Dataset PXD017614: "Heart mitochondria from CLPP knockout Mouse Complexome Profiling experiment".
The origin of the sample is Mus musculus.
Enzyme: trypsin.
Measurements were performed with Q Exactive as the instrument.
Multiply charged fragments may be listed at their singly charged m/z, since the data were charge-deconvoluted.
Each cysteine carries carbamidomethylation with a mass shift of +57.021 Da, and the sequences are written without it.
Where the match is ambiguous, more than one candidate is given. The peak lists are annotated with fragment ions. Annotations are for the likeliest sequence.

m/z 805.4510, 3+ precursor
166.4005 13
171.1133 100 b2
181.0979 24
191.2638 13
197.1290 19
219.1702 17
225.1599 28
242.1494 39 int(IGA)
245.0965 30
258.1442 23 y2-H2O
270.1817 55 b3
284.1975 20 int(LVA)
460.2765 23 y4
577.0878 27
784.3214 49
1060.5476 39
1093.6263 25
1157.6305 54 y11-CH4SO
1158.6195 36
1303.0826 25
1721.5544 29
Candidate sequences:
- GLVAGSIIGALLGAPM(+15.99)GSLLM(+15.99)ALEK, probability 0.60
Precursor neutral mass: 2413.331 Da